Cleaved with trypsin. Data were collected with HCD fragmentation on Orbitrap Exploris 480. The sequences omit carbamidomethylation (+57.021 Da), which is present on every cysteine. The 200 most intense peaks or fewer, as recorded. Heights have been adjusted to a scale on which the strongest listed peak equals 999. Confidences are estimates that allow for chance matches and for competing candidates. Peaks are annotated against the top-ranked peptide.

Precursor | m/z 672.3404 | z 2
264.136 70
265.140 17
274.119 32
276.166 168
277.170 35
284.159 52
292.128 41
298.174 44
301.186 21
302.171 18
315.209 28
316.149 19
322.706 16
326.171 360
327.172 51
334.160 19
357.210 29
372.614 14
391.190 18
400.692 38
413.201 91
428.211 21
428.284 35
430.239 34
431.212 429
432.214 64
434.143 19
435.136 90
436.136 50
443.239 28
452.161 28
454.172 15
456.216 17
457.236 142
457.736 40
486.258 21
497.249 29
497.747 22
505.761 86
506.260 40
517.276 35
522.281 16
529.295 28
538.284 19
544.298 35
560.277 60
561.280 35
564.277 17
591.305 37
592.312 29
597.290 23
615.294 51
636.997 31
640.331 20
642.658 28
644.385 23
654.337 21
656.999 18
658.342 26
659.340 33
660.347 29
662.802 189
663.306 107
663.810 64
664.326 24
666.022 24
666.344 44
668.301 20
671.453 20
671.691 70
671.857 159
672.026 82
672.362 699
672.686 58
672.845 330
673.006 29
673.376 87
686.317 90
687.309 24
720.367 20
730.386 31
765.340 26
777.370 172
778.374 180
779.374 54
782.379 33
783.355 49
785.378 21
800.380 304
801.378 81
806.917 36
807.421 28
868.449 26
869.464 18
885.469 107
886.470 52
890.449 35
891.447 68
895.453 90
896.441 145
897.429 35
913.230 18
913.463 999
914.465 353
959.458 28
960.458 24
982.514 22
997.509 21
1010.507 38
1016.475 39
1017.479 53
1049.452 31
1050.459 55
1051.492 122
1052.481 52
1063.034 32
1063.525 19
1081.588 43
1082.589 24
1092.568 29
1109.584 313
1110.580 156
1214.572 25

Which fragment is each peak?
316.149 is y3-H2O, 326.171 is int. PVE, 327.172 is int. PVE isotope, 334.160 is y3, 357.210 is b3, 400.692 is b7 2+, 413.201 is y4-H2O, 428.211 is int. EANL, 431.212 is y4, 432.214 is y4 isotope, 457.236 is b8 2+, 457.736 is b8 2+ isotope, 486.258 is b4, 497.249 is b9-NH3 2+, 497.747 is b9-NH3 2+ isotope, 505.761 is b9 2+, 506.260 is b9 2+ isotope, 544.298 is y5, 597.290 is b5-H2O, 615.294 is b5, 640.331 is y6-H2O, 658.342 is y6, 782.379 is b7-H2O, 783.355 is b7-NH3, 800.380 is b7, 801.378 is b7 isotope, 885.469 is a8, 886.470 is a8 isotope, 895.453 is b8-H2O, 896.441 is b8-NH3, 913.463 is b8, 914.465 is b8 isotope, 982.514 is a9, 1010.507 is b9, 1081.588 is a10, 1082.589 is a10 isotope, 1092.568 is b10-NH3, 1109.584 is b10, 1110.580 is b10 isotope

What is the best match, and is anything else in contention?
{"KVEEEANLPVES": "secure, 99%"}

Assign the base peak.
Assignment for m/z 913.463: b8, i.e. the first 8 residues (KVEEEANL), charge 1+.

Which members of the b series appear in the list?
b3, b4, b5, b7, b8, b9 and b10.